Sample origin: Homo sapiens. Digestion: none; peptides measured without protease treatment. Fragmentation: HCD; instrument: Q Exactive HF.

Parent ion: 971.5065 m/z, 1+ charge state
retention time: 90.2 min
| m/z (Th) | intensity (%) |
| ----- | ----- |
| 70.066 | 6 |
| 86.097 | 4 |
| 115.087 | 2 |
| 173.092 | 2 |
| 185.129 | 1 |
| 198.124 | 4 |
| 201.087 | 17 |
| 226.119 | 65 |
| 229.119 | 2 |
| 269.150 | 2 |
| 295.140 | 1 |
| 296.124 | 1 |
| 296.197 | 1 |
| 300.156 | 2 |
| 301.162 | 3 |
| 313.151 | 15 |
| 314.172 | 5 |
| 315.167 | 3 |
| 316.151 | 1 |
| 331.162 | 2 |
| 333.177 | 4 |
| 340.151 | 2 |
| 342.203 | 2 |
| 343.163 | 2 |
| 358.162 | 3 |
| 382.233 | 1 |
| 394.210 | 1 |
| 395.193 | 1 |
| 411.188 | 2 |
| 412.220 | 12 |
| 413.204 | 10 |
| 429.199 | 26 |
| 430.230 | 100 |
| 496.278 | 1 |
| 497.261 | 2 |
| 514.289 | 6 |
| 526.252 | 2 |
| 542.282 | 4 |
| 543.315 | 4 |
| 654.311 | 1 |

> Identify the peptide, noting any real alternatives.
1. AELDIPQSV | 0.99

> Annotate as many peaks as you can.
y4 = 430.230, PQ internal = 226.119, b4 = 429.199, b2 = 201.087, PQS internal = 313.151, y4-H2O = 412.220, y4-NH3 = 413.204, imm P = 70.066, a5 = 514.289, b3 = 314.172, b5 = 542.282, imm L/I = 86.097, PQ-CO internal = 198.124, y5 = 543.315, y3 = 333.177, y3-H2O = 315.167, ELD internal = 358.162, LD internal = 229.119, a2 = 173.092, ELD-H2O internal = 340.151, b4-H2O = 411.188, LDI internal = 342.203, PQS-H2O internal = 295.140

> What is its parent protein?
Putative lipid scramblase CLPTM1 (CLPTM1, O96005), residues 150 to 158.

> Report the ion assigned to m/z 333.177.
That's y3 at m/z 333.177, in other words the last 3 residues (QSV), charge 1+.

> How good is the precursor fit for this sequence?
A theoretical m/z of 971.5044 puts the error at +2.2 ppm.